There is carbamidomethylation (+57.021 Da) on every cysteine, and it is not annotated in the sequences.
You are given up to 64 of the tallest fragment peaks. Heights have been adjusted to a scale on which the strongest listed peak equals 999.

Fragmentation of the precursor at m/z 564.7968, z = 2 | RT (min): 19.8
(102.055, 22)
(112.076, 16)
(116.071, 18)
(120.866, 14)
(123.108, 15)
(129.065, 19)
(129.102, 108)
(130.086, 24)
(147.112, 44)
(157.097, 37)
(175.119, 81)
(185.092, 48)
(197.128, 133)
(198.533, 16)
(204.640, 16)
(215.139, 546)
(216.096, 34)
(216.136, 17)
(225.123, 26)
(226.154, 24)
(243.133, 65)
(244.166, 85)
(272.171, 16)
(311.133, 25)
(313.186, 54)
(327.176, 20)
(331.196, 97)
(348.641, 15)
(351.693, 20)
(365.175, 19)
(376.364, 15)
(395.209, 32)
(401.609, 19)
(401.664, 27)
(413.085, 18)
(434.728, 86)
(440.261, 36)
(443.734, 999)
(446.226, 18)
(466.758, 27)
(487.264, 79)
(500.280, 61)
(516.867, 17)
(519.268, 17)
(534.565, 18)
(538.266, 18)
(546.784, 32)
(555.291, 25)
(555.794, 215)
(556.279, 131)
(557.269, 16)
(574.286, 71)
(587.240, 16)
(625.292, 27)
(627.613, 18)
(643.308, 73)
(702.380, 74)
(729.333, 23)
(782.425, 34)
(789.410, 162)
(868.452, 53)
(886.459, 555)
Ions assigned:
ion	m/z
y1	147.112
y2	244.166
y3	331.196
y4	446.226
y5	574.286
y6	702.380
y6++	351.693
y7	789.410
y7++	395.209
y8	886.459
y8++	443.734
y9++	500.280
b2	243.133
y1-H2O	129.102
y1-NH3	130.086
y2-H2O	226.154
y3-H2O	313.186
y5-NH3	557.269
y8-H2O	868.452
y8-H2O++	434.728
b2-H2O	225.123
a1	102.055
a2	215.139
p-H2O++	555.794
p-NH3++	556.279
int(PS-CO)	157.097
int(PS)	185.092
int(SK)	216.136
int(PSKQDS)	643.308
Ranking:
1. ELPSKQDSPK (99%)
Mods: none
Molecular formula: C48H81N13O18
Precursor error: -2.8 ppm
Matched intensity: 80%
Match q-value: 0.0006
Source protein: Protein piccolo (Pclo, Q9QYX7)
Location: 629-638
Residues the ladder does not order: none

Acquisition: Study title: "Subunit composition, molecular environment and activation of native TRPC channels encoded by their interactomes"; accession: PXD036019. The study covers Mus musculus and Rattus norvegicus. Conditions of this sample: material: brain plasma membrane-enriched fraction; genotype: TRPC1 knockout; treatment: affinity purification with anti-TRPC1 antibodies (1A+1B); extract: solubilised in ComplexioLyte CL-91. Proteins were digested with trypsin.